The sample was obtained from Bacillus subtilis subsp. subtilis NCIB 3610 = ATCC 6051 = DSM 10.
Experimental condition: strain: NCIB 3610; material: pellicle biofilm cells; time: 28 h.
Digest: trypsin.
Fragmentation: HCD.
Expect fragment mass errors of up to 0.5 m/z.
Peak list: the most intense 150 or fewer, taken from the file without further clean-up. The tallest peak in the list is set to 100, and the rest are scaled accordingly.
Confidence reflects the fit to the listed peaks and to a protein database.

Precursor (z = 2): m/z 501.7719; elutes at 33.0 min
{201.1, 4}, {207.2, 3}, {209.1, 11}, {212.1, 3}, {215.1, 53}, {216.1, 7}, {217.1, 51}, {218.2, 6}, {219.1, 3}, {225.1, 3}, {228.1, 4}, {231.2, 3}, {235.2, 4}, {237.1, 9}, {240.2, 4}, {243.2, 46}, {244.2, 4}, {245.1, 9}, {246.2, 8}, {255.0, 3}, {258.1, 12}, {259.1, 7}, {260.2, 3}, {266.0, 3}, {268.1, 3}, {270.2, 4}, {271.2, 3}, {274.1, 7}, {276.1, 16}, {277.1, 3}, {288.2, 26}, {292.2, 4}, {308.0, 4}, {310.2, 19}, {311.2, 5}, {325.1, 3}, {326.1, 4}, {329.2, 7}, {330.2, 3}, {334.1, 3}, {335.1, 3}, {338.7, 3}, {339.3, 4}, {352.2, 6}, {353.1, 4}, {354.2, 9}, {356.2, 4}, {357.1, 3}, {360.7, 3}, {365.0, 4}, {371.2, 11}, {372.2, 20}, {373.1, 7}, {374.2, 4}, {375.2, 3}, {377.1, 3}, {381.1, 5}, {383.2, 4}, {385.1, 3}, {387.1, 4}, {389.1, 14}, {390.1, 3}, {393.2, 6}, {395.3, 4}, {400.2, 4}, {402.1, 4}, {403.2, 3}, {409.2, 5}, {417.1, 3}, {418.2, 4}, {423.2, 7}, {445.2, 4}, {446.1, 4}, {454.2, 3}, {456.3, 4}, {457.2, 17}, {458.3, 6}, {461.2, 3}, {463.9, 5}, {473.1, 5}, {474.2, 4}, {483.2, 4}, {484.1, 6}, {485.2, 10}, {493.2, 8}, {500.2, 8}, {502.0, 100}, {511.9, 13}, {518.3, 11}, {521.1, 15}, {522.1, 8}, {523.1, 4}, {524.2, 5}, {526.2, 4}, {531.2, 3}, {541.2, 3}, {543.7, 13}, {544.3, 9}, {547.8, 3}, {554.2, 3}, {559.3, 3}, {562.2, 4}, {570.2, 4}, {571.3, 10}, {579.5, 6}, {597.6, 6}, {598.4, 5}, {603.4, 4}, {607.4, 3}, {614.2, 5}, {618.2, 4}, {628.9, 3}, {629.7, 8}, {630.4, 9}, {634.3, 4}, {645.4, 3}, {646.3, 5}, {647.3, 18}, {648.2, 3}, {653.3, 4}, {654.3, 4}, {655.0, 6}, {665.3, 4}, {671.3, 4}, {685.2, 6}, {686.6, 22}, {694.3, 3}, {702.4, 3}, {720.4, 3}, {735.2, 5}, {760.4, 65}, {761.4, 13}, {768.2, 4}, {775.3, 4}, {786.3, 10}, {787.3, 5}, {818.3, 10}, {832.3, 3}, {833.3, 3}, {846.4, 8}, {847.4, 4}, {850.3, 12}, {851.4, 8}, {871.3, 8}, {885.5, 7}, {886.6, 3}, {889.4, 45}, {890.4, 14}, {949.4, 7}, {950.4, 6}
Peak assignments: 276.1 [y2+]; 389.1 [y3+]; 518.3 [y4+]; 647.3 [y5+]; 760.4 [y6+]; 889.4 [y7+]; 243.2 [b2+]; 356.2 [b3+]; 485.2 [b4+]; 614.2 [b5+]; 258.1 [y2-H2O+]; 371.2 [y3-H2O+]; 225.1 [b2-H2O+]; 215.1 [a2+]; 390.1 [y3+ iso1]; 648.2 [y5+ iso1]; 761.4 [y6+ iso1]; 890.4 [y7+ iso1]
Putative IDs:
#1 IELEEIEK 99%
Formula: C44H75N9O17; Error: +1.2 ppm; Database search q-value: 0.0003; Organism: Bacillus subtilis; Neutral mass: 1001.529 Da; Order taken from the database: E7-K8